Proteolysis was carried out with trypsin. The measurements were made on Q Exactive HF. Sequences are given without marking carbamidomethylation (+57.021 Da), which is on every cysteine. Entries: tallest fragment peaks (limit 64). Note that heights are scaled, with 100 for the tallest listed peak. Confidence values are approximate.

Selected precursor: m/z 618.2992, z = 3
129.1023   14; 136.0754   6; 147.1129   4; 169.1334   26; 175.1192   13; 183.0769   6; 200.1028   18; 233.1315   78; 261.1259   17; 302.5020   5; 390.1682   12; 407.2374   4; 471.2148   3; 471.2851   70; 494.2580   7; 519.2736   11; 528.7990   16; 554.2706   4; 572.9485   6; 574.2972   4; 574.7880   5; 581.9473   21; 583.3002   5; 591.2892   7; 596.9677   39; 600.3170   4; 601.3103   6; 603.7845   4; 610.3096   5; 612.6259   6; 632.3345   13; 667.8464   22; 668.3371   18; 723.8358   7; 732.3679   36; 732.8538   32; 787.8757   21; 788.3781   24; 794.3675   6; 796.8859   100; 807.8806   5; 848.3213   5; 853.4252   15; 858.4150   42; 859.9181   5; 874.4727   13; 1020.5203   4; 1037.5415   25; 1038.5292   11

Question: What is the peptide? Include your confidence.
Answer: M[Oxidation]IEEYDDKRRPQEK (confidence 99%)

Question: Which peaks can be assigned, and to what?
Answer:
129.1023 y1-H2O
136.0754 immonium Y
147.1129 y1
233.1315 a2
261.1259 b2
390.1682 b3
407.2374 y6 2+
471.2851 y7 2+
528.7990 y8 2+
596.9677 p-CH4SO 3+
612.6259 p-NH3 3+
667.8464 y10 2+
732.3679 y11 2+
787.8757 y12-H2O 2+
788.3781 y12-NH3 2+
796.8859 y12 2+
853.4252 y13 2+